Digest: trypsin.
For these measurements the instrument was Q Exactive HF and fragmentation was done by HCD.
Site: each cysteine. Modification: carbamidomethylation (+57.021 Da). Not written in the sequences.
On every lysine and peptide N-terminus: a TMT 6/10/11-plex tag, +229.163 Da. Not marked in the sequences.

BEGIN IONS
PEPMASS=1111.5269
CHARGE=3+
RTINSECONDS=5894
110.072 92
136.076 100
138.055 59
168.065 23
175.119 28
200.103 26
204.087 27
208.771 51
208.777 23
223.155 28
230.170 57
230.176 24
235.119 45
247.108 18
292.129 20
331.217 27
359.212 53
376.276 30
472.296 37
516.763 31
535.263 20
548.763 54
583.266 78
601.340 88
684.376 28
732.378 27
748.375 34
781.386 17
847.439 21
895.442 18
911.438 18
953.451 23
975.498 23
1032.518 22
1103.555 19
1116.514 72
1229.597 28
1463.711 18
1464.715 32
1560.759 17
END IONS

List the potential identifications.
EIEM(+15.99)YQGAAQYENPPHIYALADNMYR (confidence 99%)

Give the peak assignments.
110.072 H immonium, 136.076 Y immonium, 175.119 y1, 200.103 int. AQ, 230.170 intact tag, 235.119 int. PH, 292.129 int. YQ, 331.217 a1, 359.212 b1, 472.296 b2, 583.266 y4, 601.340 b3, 684.376 b4-CH4SO, 748.375 b4, 847.439 b5-CH4SO, 911.438 b5, 953.451 y8, 975.498 b6-CH4SO, 1032.518 b7-CH4SO, 1103.555 b8-CH4SO, 1116.514 y9, 1229.597 y10, 1463.711 y12, 1560.759 y13

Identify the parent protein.
Unconventional myosin-Ie (MYO1E, Q12965), residues 72 to 97.

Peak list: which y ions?
y1, y4, y8, y9, y10, y12 and y13.

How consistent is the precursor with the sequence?
The calculated m/z is 1111.5233, so the error is +3.2 ppm.

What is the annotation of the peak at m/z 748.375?
At m/z 748.375 the ion is b4, which denotes the first 4 residues (EIEM), charge 1+.